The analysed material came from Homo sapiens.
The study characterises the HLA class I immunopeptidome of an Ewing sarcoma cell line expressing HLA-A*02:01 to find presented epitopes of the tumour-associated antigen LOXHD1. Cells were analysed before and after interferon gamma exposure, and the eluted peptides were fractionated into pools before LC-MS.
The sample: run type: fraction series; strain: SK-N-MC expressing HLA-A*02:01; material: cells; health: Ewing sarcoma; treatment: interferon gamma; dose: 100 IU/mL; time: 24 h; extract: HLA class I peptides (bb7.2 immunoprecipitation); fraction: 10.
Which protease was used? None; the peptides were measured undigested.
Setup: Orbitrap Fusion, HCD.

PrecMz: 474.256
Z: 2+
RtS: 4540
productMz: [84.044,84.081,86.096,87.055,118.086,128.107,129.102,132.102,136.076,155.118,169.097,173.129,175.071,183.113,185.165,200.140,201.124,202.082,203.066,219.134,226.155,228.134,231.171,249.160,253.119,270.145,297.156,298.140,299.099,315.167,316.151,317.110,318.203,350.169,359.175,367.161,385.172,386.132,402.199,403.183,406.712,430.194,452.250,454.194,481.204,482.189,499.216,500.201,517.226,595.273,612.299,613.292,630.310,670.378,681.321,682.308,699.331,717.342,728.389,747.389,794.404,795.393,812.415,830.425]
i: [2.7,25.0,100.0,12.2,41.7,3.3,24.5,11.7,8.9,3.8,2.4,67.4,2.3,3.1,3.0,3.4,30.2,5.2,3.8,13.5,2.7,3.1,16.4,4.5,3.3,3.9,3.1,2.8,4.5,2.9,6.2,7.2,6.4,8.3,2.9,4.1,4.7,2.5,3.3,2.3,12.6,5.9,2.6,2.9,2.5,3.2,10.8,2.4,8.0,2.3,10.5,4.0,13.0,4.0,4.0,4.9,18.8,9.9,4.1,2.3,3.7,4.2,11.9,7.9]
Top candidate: SIDSNISLV
Est. probability: 99%
Modified residues: none
Elemental formula: C40H70N10O16
Theoretical neutral mass: 946.4971 Da
Explained intensity: 70%
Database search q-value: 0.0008
Species: Homo sapiens
Precursor neutral mass: 946.497 Da
Stretches of unproven order: S1-I2
Peak assignments: imm(L/I) at 86.096, a2 at 173.129, y1 at 118.086, b2 at 201.124, b7-H2O at 699.331, y2 at 231.171, b6 at 630.310, imm(N) at 87.055, b8-H2O at 812.415, b5-H2O at 499.216, b6-H2O at 612.299, b7 at 717.342, b5 at 517.226, b8 at 830.425, internal DSN at 317.110, y3 at 318.203, b3 at 316.151, internal IDSN at 430.194, internal SN at 202.082, b4-H2O at 385.172, internal DSN-H2O at 299.099, internal DS at 203.066, internal NI-CO at 200.140, internal SNIS at 402.199, internal NI at 228.134, b2-H2O at 183.113, internal SNI-H2O at 297.156, internal SNI at 315.167, b3-H2O at 298.140, b5-NH3 at 500.201, y7 at 747.389, internal DS-CO at 175.071, b4 at 403.183